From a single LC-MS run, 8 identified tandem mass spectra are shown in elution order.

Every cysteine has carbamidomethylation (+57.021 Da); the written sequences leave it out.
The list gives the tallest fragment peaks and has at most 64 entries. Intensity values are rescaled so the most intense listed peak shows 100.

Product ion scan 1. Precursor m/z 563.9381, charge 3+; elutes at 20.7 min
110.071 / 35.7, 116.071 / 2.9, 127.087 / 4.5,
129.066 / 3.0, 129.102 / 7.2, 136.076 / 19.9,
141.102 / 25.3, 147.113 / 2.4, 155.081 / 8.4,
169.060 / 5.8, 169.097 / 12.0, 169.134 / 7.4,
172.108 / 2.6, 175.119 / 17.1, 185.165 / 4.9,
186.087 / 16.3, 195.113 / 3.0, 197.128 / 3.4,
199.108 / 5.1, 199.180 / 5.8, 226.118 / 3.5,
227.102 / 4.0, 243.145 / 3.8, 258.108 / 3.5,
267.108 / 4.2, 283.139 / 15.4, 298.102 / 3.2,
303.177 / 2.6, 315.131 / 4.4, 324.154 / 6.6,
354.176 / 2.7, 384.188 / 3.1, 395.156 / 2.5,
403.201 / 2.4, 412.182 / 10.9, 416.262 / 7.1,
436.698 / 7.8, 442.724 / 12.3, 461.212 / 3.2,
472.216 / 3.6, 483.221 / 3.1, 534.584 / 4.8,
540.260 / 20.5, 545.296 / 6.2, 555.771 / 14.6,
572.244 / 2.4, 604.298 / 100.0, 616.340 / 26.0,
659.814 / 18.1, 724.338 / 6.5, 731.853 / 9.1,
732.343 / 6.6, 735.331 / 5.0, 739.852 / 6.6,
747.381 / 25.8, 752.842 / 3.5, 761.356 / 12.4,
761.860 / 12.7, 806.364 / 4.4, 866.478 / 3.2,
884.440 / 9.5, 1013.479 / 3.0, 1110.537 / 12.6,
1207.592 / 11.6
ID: APGQEPPEHMAELQR - very strong
Mods: none | Calculated monoisotopic mass: 1688.7941 Da | Mass error: -0.9 ppm | Protein's organism: Homo sapiens
Annotation:
ion	m/z
imm(H)	110.07
int(PG-CO)	127.09
a2	141.10
int(PG)	155.08
b2	169.10
y1	175.12
int(GQ)	186.09
int(PP)	195.11
int(EP-CO)	199.11
b3	226.12
int(EP)	227.10
int(QE)	258.11
int(EH)	267.11
int(PGQ)	283.14
y2	303.18
int(GQE)	315.13
int(EPP)	324.15
b4	354.18
int(PGQE)	412.18
y3	416.26
y7 2+	442.72
int(PPEH)	461.21
b9 2+	472.22
b5	483.22
y14 3+	540.26
y9 2+	555.77
y10 2+	604.30
y5	616.34
y11-H2O 2+	659.81
y12-NH3 2+	724.34
y6	747.38
y13-NH3 2+	752.84
y13 2+	761.36
y13 2+ isotope	761.86
b8	806.36
y7	884.44
y8	1013.48
y9	1110.54
y10	1207.59

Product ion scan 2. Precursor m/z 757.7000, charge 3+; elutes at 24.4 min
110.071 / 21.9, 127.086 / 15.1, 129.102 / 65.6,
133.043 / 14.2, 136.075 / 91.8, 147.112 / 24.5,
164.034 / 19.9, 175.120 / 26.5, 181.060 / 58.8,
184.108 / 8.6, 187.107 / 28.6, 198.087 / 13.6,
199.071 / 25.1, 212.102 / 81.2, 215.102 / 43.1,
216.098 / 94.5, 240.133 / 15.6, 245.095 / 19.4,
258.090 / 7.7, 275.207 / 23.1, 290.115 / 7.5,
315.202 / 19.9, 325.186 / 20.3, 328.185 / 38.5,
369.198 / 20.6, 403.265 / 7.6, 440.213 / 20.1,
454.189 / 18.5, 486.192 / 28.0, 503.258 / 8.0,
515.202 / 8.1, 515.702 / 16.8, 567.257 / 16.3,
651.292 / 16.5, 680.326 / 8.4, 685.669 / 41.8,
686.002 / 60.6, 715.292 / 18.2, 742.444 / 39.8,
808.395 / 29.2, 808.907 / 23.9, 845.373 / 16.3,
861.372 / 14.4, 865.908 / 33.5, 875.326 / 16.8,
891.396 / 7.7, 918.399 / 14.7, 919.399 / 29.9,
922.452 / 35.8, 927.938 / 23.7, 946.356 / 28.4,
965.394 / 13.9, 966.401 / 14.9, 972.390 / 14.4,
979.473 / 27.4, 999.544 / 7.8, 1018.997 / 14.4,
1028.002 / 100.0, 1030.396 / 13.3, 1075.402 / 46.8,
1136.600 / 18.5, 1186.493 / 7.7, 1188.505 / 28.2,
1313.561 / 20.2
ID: SQPNLDTCAFHEQPELQKK at M+1 - strong
Mods: only the fixed ones | Calculated monoisotopic mass: 2269.0797 Da
Annotation:
ion	m/z
imm(H)	110.07
y1-H2O	129.10
imm(C(cam))	133.04
y1	147.11
b2-H2O	198.09
b2-NH3	199.07
b2	216.10
y2	275.21
int(PNL)	325.19
y3	403.27
int(PNLD)	440.21
y17 3+	685.67
y17 3+ isotope	686.00
y6	742.44
y13 2+	808.40
y14 2+	865.91
y15 2+	922.45
y16 2+	979.47
y8	999.54
y17-H2O 2+	1019.00
y17 2+	1028.00
y9	1136.60

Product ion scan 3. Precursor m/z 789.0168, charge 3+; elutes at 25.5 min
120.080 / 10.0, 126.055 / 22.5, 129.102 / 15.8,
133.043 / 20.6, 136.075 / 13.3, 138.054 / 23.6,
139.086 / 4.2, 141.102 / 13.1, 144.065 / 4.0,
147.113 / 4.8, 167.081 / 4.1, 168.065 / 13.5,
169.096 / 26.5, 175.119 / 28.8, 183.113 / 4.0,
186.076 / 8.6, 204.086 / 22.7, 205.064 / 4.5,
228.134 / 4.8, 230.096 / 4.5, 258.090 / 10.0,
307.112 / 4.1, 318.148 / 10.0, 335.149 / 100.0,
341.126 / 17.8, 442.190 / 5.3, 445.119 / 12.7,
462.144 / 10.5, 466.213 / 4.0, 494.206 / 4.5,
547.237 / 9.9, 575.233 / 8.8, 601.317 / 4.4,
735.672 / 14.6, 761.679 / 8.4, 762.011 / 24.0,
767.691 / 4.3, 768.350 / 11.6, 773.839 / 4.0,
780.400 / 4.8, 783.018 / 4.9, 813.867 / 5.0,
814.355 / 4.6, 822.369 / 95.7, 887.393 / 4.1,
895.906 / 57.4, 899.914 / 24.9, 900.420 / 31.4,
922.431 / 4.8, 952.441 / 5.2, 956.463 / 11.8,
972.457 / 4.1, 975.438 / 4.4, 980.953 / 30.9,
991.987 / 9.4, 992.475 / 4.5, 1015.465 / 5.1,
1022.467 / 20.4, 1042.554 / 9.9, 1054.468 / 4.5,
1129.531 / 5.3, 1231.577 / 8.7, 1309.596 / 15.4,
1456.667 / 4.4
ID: CPM[Oxidation]GLFPTQQCPQRPTDCR - strong
Mods: oxidation on M3 | Calculated monoisotopic mass: 2364.0232 Da | Mass error: +2.3 ppm | Protein's organism: Homo sapiens
Annotation:
ion	m/z
imm(F)	120.08
a1	133.04
y1	175.12
int(M[Oxidation]G)	205.06
a2	230.10
b2	258.09
int(M[Oxidation]GL)	318.15
y2	335.15
b3-CH4SO	341.13
b4	462.14
a5	547.24
b5	575.23
y18 3+	735.67
y12 2+	773.84
parent-H2O 3+	783.02
y13-NH3 2+	813.87
y13 2+	822.37
y14-NH3 2+	887.39
y14 2+	895.91
y15 2+	952.44
y16-NH3 2+	972.46
y16 2+	980.95
y17-CH4SO 2+	1022.47
y17 2+	1054.47

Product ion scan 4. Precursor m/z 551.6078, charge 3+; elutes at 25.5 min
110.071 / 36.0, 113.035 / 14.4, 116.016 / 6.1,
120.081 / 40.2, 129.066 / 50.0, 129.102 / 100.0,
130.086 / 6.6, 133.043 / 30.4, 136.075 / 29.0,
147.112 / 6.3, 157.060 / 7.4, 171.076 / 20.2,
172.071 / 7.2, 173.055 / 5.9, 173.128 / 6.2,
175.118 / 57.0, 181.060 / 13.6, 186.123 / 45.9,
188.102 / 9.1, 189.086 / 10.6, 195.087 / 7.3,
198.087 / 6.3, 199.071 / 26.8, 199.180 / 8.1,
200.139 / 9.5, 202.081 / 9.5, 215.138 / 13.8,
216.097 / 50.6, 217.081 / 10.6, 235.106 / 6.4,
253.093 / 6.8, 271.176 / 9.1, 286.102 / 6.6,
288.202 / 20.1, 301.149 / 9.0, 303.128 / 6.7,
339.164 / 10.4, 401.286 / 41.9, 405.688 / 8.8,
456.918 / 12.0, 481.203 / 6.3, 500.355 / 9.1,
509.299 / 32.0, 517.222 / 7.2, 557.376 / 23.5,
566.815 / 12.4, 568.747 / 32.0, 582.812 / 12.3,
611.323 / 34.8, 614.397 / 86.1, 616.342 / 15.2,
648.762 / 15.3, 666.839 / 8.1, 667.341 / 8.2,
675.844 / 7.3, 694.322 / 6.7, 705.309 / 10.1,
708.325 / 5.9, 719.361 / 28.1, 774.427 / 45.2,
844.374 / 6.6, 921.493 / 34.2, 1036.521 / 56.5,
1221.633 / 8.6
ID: TNSEGKDFCGGVIIR - very strong
Mods: only the fixed ones | Calculated monoisotopic mass: 1651.7988 Da | Mass error: +1.7 ppm | Protein's organism: Homo sapiens
Annotation:
ion	m/z
imm(F)	120.08
imm(C(cam))	133.04
y1	175.12
int(GK)	186.12
a2	188.10
int(SE-CO)	189.09
b2-H2O	198.09
b2-NH3	199.07
int(NS)	202.08
b2	216.10
int(SE)	217.08
y2-NH3	271.18
b3-NH3	286.10
y2	288.20
int(GKD)	301.15
b3	303.13
y3	401.29
y4	500.36
y5	557.38
y10 2+	582.81
y11 2+	611.32
y6	614.40
y12-H2O 2+	666.84
y12-H2O 2+ isotope	667.34
y12 2+	675.84
y13 2+	719.36
y7	774.43
y8	921.49
y9	1036.52
y11	1221.63

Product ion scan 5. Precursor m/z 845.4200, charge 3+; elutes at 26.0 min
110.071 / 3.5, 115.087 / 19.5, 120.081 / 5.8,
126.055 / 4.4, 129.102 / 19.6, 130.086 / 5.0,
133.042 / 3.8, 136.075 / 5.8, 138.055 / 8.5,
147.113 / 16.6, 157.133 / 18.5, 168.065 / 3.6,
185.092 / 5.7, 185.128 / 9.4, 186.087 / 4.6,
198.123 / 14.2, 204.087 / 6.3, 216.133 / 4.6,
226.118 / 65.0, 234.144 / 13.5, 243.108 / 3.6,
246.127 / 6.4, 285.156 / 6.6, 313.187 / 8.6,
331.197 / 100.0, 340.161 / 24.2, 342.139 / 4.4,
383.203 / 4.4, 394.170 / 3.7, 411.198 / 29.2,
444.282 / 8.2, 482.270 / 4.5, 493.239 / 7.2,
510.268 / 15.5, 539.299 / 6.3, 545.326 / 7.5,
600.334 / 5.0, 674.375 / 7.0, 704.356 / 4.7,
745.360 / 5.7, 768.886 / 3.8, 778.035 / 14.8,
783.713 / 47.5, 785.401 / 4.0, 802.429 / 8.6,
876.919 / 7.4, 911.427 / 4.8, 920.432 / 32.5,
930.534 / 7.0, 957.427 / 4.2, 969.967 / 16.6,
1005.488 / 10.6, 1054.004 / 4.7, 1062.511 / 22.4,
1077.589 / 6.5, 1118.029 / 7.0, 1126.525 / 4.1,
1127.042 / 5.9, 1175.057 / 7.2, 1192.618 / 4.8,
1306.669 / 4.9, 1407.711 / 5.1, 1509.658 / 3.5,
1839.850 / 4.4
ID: LAPQNAVSSEETNDFKQETLPSK at M+1 - strong
Mods: none | Calculated monoisotopic mass: 2532.2344 Da | Protein's organism: Homo sapiens
Annotation:
ion	m/z
imm(F)	120.08
y1-H2O	129.10
y1-NH3	130.09
y1	147.11
a2	157.13
int(PS)	185.09
b2	185.13
int(NA)	186.09
int(PQ-CO)	198.12
y2-H2O	216.13
int(PQ)	226.12
y2	234.14
int(QN)	243.11
int(NAV)	285.16
y3-H2O	313.19
y3	331.20
int(PQN)	340.16
int(APQN)	411.20
y4	444.28
int(PQNAV)	510.27
y9 2+	539.30
y5	545.33
y6	674.38
y12 2+	704.36
y13 2+	768.89
y21 3+	783.71
y7-NH3	785.40
y7	802.43
y15 2+	876.92
y16-H2O 2+	911.43
y16 2+	920.43
y8	930.53
y17 2+	969.97
y18 2+	1005.49
y19-NH3 2+	1054.00
y19 2+	1062.51
y9	1077.59
y20-NH3 2+	1118.03
b11	1126.53
y21 2+	1175.06
y10	1192.62
y11	1306.67
y12	1407.71
y16	1839.85

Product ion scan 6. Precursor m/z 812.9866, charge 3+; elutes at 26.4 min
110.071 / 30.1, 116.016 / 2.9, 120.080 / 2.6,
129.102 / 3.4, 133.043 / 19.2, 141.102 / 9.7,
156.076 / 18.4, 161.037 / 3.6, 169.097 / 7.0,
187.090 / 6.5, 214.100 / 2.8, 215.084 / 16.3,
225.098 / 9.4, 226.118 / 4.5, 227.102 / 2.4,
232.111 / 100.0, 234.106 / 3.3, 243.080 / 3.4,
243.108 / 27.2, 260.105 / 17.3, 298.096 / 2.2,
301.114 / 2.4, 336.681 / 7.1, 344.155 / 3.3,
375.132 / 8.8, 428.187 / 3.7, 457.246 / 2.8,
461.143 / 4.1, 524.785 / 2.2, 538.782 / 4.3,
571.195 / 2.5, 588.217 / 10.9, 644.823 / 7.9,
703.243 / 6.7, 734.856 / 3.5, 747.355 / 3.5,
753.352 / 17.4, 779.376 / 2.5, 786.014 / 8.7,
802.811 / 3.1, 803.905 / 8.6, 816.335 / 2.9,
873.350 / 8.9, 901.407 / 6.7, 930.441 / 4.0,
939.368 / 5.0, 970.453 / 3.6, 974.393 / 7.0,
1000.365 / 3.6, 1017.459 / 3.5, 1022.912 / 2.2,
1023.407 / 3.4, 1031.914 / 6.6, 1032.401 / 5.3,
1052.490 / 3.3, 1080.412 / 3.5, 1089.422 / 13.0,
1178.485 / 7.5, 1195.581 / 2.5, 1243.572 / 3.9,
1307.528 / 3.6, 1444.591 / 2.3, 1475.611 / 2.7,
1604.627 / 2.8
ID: CVDGQCICHEGFTGLDCGQHS - very strong
Mods: only the fixed ones | Calculated monoisotopic mass: 2435.9351 Da | Mass error: +1.2 ppm | Protein's organism: Homo sapiens
Annotation:
ion	m/z
imm(H)	110.07
imm(F)	120.08
a1	133.04
y2-H2O	225.10
a2	232.11
y2	243.11
b2	260.11
int(CH)	298.10
int(DGQ)	301.11
b3	375.13
y4	428.19
int(DGQC)	461.14
y5-NH3	571.20
y5	588.22
y6	703.24
y14 2+	802.81
y7	816.34
y8	873.35
y16 2+	939.37
y9	974.39
y18-H2O 2+	1022.91
y18-H2O 2+ isotope	1023.41
y18 2+	1031.91
y19-H2O 2+	1080.41
y19 2+	1089.42
y11	1178.49
y12	1307.53
y13	1444.59
y14	1604.63

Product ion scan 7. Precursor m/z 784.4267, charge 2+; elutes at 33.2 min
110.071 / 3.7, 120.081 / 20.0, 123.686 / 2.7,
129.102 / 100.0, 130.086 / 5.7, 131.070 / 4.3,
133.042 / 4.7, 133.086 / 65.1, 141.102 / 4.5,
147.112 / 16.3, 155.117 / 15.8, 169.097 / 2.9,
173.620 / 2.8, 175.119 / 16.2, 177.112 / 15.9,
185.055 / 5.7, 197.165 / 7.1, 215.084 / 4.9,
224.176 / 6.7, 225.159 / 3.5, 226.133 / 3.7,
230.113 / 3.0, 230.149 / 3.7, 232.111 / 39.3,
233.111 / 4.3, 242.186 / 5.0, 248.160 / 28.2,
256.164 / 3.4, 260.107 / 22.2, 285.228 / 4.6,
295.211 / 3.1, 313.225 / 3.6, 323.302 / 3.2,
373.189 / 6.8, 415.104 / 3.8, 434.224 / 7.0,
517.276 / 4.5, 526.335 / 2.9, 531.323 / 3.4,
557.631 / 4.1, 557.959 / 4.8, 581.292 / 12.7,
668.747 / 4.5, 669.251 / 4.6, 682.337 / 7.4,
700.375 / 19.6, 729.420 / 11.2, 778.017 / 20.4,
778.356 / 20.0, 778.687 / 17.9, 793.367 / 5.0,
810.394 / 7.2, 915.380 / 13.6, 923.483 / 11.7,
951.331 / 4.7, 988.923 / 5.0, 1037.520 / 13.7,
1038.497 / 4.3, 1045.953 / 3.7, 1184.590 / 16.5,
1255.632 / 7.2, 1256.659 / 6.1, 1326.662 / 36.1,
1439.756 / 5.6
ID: KIAAFNIQTFGETK - very strong
Mods: none | Calculated monoisotopic mass: 1566.8406 Da | Mass error: -1.1 ppm | Protein's organism: Homo sapiens
Annotation:
ion	m/z
imm(F)	120.08
y1-H2O	129.10
y1-NH3	130.09
y1	147.11
b2-H2O	224.18
b2-NH3	225.16
y2-H2O	230.15
b2	242.19
y2	248.16
int(IAA)	256.16
a3	285.23
b3-H2O	295.21
b3	313.23
y4	434.22
b5	531.32
y5	581.29
y6	682.34
y7-NH3	793.37
y7	810.39
y8	923.48
y9	1037.52
y10	1184.59
y11	1255.63
y12	1326.66
y13	1439.76

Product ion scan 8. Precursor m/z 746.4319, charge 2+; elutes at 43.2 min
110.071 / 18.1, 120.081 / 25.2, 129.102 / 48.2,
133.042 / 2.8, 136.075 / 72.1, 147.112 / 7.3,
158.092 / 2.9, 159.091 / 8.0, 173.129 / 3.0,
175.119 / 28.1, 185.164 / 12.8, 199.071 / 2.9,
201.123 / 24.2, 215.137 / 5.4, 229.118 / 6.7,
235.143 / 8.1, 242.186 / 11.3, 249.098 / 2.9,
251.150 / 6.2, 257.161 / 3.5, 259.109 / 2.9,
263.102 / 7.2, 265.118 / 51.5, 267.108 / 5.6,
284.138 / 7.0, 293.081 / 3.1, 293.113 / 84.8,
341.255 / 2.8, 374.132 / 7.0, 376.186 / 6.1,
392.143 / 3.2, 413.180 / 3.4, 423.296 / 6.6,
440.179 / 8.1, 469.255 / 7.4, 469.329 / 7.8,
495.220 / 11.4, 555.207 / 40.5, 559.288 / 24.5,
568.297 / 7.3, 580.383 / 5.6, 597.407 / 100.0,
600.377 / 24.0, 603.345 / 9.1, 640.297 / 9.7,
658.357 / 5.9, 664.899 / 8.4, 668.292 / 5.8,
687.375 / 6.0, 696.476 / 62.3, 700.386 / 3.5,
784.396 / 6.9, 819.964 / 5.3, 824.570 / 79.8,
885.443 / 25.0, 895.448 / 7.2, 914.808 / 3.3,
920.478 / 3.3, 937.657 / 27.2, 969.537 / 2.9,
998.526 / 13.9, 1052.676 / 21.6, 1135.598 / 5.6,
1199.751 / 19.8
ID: YEFDIKVPLLVR - very strong
Mods: none | Calculated monoisotopic mass: 1490.8497 Da | Mass error: -0.3 ppm | Protein's organism: Homo sapiens
Annotation:
ion	m/z
imm(F)	120.08
imm(Y)	136.08
y1-NH3	158.09
y1	175.12
int(DI-CO)	201.12
int(DI)	229.12
int(IK)	242.19
y2-NH3	257.16
int(FD)	263.10
a2	265.12
b2	293.11
int(IKV)	341.26
int(EFD-H2O)	374.13
int(FDI)	376.19
int(EFD)	392.14
int(VPLL)	423.30
b3	440.18
y8 2+	469.33
b4	555.21
y5-NH3	580.38
y5	597.41
y10 2+	600.38
a5	640.30
y11 2+	664.90
b5	668.29
y6	696.48
y7	824.57
b7	895.45
y8	937.66
y9	1052.68
y10	1199.75

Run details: Taxon: Homo sapiens. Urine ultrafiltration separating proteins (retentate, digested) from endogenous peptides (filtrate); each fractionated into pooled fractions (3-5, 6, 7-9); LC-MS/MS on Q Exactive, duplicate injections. Sample conditions: material: urine; clinical group: healthy; extract: protein fraction (ultrafiltration retentate, digested); fraction: fraction 6; method: LC-MS/MS, Q Exactive. Tandem mass spectra were obtained by HCD.